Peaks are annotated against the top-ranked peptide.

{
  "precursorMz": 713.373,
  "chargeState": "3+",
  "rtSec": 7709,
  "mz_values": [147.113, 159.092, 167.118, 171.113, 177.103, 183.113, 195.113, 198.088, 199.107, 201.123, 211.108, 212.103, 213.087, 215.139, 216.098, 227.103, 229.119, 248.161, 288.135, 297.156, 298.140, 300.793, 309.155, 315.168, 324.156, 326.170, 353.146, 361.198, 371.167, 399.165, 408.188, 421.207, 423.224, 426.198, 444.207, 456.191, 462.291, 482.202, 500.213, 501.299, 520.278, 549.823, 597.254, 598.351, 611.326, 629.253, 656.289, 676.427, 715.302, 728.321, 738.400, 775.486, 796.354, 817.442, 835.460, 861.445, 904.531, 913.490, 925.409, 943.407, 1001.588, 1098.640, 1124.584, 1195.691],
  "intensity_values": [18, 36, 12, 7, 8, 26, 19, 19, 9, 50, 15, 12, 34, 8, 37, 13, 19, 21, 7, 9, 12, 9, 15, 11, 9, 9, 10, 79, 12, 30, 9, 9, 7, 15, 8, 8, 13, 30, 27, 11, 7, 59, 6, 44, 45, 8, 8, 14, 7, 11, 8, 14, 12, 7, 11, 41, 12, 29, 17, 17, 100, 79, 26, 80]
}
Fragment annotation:
147.11 y1
159.09 imm. W
167.12 int. PP-CO
171.11 int. TP-CO
195.11 int. PP
198.09 int. SQ-H2O
199.11 int. TP
201.12 a2
211.11 b2-H2O
213.09 int. PD
215.14 int. TL
216.10 int. SQ
227.10 int. PE
229.12 b2
248.16 y2
288.14 int. WT
297.16 int. VSQ-H2O
298.14 b3-H2O
315.17 int. VSQ
324.16 int. PPE
326.17 int. PEV
399.17 int. PDW
421.21 int. PPPE
423.22 int. PPEV
426.20 b4-H2O
444.21 b4
462.29 y4
500.21 int. PDWT
501.30 y9++
520.28 int. PPPEV
549.82 y10++
598.35 y11++
656.29 b6
676.43 y6
775.49 y7
904.53 y8
925.41 b8-H2O
943.41 b8
1001.59 y9
1098.64 y10
1195.69 y11
Likeliest peptide: EVSQPDWTPPPEVTLTLTK
Est. probability: 99%
Cleavages seen: 12 of 18; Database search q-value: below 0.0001; Protein's organism: Rattus norvegicus; Residues the ladder does not order: E1-V2, S3-Q4, P5-D6, W7-T8, T14-L15, T16-L17

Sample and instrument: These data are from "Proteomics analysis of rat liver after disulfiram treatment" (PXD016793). Biological source: Rattus norvegicus. Experimental condition: strain: Sprague-Dawley; material: liver; treatment: disulfiram; dose: 100 mg/kg body weight; medium: standard diet; time: 12 weeks. Proteins were cut into peptides with trypsin. The peptide ions were fragmented by HCD; the mass spectrometer was Q Exactive.